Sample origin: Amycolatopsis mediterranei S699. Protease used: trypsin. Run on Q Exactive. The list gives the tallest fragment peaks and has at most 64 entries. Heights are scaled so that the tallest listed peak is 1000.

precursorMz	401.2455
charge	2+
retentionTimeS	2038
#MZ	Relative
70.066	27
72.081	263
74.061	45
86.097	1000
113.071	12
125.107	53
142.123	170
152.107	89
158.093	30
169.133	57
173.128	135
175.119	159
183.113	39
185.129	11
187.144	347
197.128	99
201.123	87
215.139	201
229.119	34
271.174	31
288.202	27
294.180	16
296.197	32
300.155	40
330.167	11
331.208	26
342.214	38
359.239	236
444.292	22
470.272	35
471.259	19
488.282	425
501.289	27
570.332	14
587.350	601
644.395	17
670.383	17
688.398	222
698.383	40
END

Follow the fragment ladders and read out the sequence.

Precursor neutral mass is 800.476 Da (m/z 401.2455, charge state 2+).

y series, C-terminal residue first, counted from water plus a proton (19.018):
y1 175.119: +156.101 = R
y2 288.202: +113.083 = L/I
y3 359.239: +71.037 = A
y4 488.282: +129.043 = E
y5 587.350: +99.068 = V
y6 688.398: +101.048 = T
The whole peptide (MH+) lies 113.09 above the last y ion, matching L/I

Matched to LTVEALR, 800.476 Da calc. Telling L from I takes more than these masses.

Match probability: 0.99
Labelled peaks:
m/z 175.119: y1
m/z 288.202: y2
m/z 359.239: y3
m/z 488.282: y4
m/z 587.350: y5
m/z 294.180: y5++
m/z 688.398: y6
m/z 215.139: b2
m/z 158.093: y1-NH3
m/z 271.174: y2-NH3
m/z 342.214: y3-NH3
m/z 470.272: y4-H2O
m/z 471.259: y4-NH3
m/z 670.383: y6-H2O
m/z 197.128: b2-H2O
m/z 296.197: b3-H2O
m/z 187.144: a2
m/z 173.128: TV-CO internal
m/z 183.113: TV-H2O internal
m/z 185.129: AL internal
m/z 201.123: TV internal
m/z 229.119: VE internal
m/z 300.155: VEA internal
m/z 330.167: TVE internal
m/z 72.081: Imm-V
m/z 74.061: Imm-T
m/z 86.097: Imm-L/I